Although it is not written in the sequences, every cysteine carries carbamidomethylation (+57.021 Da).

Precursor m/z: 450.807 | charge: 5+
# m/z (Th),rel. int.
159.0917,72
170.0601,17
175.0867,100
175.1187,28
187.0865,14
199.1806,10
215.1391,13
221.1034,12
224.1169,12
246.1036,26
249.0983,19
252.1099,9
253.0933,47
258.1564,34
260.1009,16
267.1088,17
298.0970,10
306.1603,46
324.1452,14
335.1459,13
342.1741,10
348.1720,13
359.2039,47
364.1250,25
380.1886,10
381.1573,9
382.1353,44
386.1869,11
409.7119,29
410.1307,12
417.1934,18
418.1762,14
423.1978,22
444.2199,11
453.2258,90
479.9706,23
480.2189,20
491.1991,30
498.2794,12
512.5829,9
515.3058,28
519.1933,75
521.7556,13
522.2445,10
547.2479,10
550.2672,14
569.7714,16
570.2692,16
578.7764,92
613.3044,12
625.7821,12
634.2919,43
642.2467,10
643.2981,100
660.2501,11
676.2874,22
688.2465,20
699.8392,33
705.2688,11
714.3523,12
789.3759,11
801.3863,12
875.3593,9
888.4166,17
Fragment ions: 175.12 is y1 +R, 359.20 is y3 +PS, 515.31 is y4 +R, 258.16 is y4(2+), 409.71 is y7(2+) +STD, 453.23 is y8(2+) +S, 521.76 is y9(2+) +H, 348.17 is y9(3+), 550.27 is y10(2+) +G, 578.78 is y11(2+) +G, 386.19 is y11(3+), 643.30 is y12(2+) +E, 699.84 is y13(2+) +I, 512.58 is y14(3+) +H, 342.17 is y3-NH3, 498.28 is y4-NH3, 613.30 is y5-NH3, 714.35 is y6-NH3, 801.39 is y7-NH3, 888.42 is y8-NH3, 444.22 is y8-H2O(2+), 569.77 is y11-H2O(2+), 570.27 is y11-NH3(2+), 634.29 is y12-H2O(2+), 306.16 is a2, 249.10 is EH-H2O internal, 252.11 is GGH internal, 253.09 is HD internal, 267.11 is EH internal, 324.15 is WH internal, 364.13 is HDE-H2O internal, 382.14 is HDE internal, 519.19 is HDEH internal, 159.09 is immonium W
Best hit: FWHDEHIEGGHSSTDRPSR
Estimated probability: 99%
Modifications: none
Chemical formula: C96H136N32O32
Calculated monoisotopic mass: 2248.9998 Da
Matched intensity: 67%
Residues the ladder does not order: F1-E5, S13-D15, P17-S18

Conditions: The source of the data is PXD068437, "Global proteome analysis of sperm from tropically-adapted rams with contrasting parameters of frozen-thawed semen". Species: Ovis aries. Recorded for this sample: strain: hair sheep. Digestion enzyme: trypsin. The instrument used was Q Exactive Plus.